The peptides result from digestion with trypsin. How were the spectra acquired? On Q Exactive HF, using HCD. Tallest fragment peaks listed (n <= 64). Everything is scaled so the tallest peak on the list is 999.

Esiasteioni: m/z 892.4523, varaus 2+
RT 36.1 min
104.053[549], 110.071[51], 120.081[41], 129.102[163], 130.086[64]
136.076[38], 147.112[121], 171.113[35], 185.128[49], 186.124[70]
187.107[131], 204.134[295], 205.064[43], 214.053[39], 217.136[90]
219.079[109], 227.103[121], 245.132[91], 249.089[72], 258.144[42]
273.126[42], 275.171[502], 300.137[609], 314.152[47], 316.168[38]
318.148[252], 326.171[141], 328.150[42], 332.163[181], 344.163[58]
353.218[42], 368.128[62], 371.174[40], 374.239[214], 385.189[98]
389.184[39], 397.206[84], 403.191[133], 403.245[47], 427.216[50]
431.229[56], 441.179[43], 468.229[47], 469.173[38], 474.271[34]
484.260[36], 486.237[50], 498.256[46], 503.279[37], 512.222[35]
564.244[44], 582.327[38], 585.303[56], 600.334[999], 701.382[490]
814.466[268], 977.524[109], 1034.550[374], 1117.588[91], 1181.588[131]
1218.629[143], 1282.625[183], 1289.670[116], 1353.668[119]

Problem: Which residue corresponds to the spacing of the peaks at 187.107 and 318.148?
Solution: For a gap of 131.041, the match is methionine (M), with residue mass 131.040.

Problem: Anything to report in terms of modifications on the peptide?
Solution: Yes, namely oxidation on M7.

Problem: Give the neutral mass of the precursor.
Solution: 1782.890 Da, i.e. (m/z − 1.00728) × 2.

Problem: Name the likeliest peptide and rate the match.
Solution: VSMLATM(+15.99)GYITPEVAGK (0.99)

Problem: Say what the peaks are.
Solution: imm(M) (104.05), y1-H2O (129.10), y1-NH3 (130.09), imm(Y) (136.08), y1 (147.11), internal VA (171.11), internal LA (185.13), y2-H2O (186.12), b2 (187.11), y2 (204.13), internal M(+15.99)G (205.06), internal ML-CO (217.14), internal SM (219.08), internal PE (227.10), internal ML (245.13), internal TM(+15.99) (249.09), y3-NH3 (258.14), y3 (275.17), b3-H2O (300.14), internal SML-H2O (314.15), internal MLA (316.17), b3 (318.15), internal PEV (326.17), internal TPE (328.15), internal SML (332.16), internal M(+15.99)GY (368.13), y4 (374.24), internal PEVA (397.21), internal TPEV (427.22), b4 (431.23), internal TM(+15.99)GY (469.17), b5-H2O (484.26), y5 (503.28), y6-H2O (582.33), b6-H2O (585.30), y6 (600.33), y7 (701.38), y8 (814.47), y9 (977.52), y10 (1034.55), y11-CH4SO (1117.59), y11 (1181.59), y12-CH4SO (1218.63), y12 (1282.63), y13-CH4SO (1289.67), y13 (1353.67)

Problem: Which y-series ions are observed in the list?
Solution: y1, y2, y3, y4, y5, y6, y7, y8, y9, y10, y11, y12 and y13.